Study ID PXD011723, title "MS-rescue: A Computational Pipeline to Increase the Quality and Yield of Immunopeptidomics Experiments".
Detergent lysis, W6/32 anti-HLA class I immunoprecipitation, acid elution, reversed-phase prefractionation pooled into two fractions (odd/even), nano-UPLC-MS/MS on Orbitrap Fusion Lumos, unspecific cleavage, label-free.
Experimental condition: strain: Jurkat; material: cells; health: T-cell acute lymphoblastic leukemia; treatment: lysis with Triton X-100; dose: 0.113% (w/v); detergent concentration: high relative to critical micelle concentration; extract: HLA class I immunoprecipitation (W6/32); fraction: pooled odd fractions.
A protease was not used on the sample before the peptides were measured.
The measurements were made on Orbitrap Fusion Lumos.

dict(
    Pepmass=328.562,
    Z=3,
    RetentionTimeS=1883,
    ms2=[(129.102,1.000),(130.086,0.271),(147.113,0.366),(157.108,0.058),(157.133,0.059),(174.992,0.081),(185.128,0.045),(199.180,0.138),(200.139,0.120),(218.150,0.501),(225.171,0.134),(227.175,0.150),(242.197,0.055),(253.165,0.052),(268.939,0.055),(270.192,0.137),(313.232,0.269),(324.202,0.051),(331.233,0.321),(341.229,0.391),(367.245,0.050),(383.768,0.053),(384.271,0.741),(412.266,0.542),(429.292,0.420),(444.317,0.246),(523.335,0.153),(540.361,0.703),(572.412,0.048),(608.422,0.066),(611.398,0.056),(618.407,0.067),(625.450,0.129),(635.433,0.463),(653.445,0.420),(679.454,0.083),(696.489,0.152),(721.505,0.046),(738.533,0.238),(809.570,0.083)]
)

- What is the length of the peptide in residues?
  9 amino acid residues.

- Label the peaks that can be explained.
  147.113 y1, 218.150 y2, 331.233 y3, 444.317 y4, 572.412 y5, 270.192 b2, 341.229 b3, 412.266 b4, 540.361 b5, 653.445 b6, 383.768 b7^2+, 129.102 y1-H2O, 130.086 y1-NH3, 200.139 y2-H2O, 253.165 b2-NH3, 324.202 b3-NH3, 523.335 b5-NH3, 635.433 b6-H2O, 242.197 a2, 313.232 a3, 384.271 a4, 625.450 a6, 157.133 internal LA-CO, 185.128 internal LA, 199.180 internal LL-CO, 227.175 internal LL

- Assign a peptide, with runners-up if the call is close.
  RLAAKLLAK
ID confidence: almost certain

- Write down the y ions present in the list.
  y1, y2, y3, y4 and y5.

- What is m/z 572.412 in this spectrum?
  m/z 572.412 is identified as y5, representing the last 5 residues (KLLAK), charge 1+.

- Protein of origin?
  N-acetylgalactosamine kinase (GALK2, Q01415), residues 248 to 256.